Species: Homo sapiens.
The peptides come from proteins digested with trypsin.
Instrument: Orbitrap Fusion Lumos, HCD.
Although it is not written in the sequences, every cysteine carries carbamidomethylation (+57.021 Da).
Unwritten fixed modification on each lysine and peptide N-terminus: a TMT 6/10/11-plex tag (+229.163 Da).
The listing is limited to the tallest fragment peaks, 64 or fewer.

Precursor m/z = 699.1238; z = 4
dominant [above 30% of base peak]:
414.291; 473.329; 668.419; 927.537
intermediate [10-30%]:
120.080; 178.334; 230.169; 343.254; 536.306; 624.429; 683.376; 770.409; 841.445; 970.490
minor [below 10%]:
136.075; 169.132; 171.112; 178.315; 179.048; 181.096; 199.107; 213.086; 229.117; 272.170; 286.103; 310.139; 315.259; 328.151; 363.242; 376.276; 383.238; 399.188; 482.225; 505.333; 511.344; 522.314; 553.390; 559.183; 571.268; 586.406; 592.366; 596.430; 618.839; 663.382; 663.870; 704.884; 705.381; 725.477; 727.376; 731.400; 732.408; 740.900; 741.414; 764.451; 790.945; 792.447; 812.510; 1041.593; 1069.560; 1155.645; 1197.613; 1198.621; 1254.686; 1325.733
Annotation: 179.048 y1 +C; 536.306 y2 +K; 683.376 y3 +F; 770.409 y4 +S; 841.445 y5 +A; 970.490 y6 +E; 1069.560 y7 +V; 1197.613 y9 +GA; 343.254 b1 +L; 414.291 b2 +A; 511.344 b3 +P; 624.429 b4 +I; 725.477 b5 +T; 812.510 b6 +S; 927.537 b7 +D; 1254.686 b10 +PTE; 1325.733 b11 +A; 315.259 a1; 596.430 a4; 171.112 AV internal; 181.096 PT-H2O internal; 199.107 PT internal; 213.086 DP internal; 229.117 VE internal; 310.139 PTE-H2O internal; 328.151 PTE internal; 399.188 PTEA internal; 505.333 FK internal; 592.366 SFK internal; 120.080 F immonium; 230.169 intact tag; 1198.621 y9 isotope
Candidate: LAPITSDPTEATAVGAVEASFKC, very high
Modifications: only the fixed ones; Monoisotopic mass: 2792.4672 Da; Precursor error: -0.4 ppm; Bond coverage: 17 of 22; From protein: Pyruvate kinase PKM (PKM, P14618); Taxon: Homo sapiens; Specificity: one end was not made by the enzyme